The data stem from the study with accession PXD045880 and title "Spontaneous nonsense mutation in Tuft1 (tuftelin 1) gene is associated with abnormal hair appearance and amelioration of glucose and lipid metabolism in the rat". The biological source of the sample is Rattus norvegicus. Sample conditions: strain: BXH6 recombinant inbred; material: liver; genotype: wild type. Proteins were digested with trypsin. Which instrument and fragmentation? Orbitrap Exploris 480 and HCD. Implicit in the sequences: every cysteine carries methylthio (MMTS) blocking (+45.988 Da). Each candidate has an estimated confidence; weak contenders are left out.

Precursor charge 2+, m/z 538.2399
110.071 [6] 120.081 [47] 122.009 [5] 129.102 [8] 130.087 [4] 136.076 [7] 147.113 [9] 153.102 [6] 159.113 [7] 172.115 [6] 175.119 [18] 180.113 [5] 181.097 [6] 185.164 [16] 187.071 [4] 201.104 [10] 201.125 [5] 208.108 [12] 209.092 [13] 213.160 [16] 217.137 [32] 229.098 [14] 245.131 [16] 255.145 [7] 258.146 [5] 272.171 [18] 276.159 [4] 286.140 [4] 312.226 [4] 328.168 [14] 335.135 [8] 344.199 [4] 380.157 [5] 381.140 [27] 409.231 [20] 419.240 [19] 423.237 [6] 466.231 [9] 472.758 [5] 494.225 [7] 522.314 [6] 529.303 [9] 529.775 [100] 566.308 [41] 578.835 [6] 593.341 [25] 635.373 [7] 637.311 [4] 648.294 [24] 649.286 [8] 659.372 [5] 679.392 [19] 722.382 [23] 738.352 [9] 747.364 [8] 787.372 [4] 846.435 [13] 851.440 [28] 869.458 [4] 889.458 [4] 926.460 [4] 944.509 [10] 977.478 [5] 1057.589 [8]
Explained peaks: 120.081: immonium F, 122.009: a(1), 175.119: y(1), 423.237: y(3), 593.341: y(5), 722.382: y(6), 851.440: y(7)-H2O, 869.458: y(7), 926.460: y(8)
Sequence: CGFEGLFTR (99%)
Molecular formula: C47H70N12O13S2; Calculated monoisotopic mass: 1074.4627 Da; Bonds covered: 6 of 8; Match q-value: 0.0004; Protein match: E3 SUMO-protein ligase RanBP2 (Ranbp2, A0A8I5YC36); Position in protein: 1646-1654; Protein's organism: Rattus norvegicus; Order not shown by the fragments: G5-L6, F7-T8